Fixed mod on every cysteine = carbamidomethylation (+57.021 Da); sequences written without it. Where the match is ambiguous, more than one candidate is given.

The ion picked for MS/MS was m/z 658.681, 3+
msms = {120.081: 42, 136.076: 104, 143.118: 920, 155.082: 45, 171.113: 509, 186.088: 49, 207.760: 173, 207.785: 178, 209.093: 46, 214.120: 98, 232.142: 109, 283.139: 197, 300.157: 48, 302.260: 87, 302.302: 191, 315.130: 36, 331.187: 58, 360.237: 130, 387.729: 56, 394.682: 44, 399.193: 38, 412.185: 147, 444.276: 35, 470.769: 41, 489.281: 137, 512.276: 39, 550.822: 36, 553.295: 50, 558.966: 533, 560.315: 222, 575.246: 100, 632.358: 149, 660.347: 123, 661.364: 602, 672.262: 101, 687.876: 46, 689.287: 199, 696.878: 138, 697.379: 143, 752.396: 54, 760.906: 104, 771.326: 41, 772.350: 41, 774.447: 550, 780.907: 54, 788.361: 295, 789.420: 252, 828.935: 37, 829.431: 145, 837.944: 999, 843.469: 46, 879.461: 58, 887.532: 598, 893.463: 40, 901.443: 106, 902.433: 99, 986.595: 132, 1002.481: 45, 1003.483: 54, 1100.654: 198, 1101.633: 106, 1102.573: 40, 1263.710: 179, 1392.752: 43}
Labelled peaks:
  136.076 immonium Y
  143.118 a2
  155.082 int(PG)
  171.113 b2
  186.088 int(GQ)
  214.120 int(NV)
  232.142 y2
  283.139 int(PGQ)
  300.157 b3
  315.130 int(GQE)
  331.187 y6(2+)
  360.237 y3
  387.729 y7(2+)
  412.185 int(EPGQ)
  444.276 y8(2+)
  489.281 y4
  550.822 y10(2+)
  558.966 y15(3+)
  560.315 y5
  575.246 int(PGQEY)
  632.358 y11(2+)
  661.364 y6
  687.876 y12-H2O(2+)
  689.287 int(PGQEYN)
  696.878 y12(2+)
  697.379 y12(2+) 13C
  752.396 y13-NH3(2+)
  760.906 y13(2+)
  774.447 y7
  780.907 y14-NH3(2+)
  789.420 y14(2+)
  828.935 y15-H2O(2+)
  829.431 y15-NH3(2+)
  837.944 y15(2+)
  887.532 y8
  893.463 y16-H2O(2+)
  986.595 y9
  1100.654 y10
  1263.710 y11
  1392.752 y12
Matches: {"GLEPGQEYNVLLTAEKGR": 0.99}
PTMs: none; Elemental formula: C86H140N24O29; Calculated monoisotopic mass: 1973.0218 Da; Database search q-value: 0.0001; Precursor neutral mass: 1973.021 Da; Residues whose order the peaks leave open: G1-L2, G17-R18

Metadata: The sample comes from Homo sapiens. Conditions of this sample: material: sural nerve. Enzymatic digestion was performed using trypsin. Mass spectrometer: Q Exactive HF. Fragmentation method: HCD.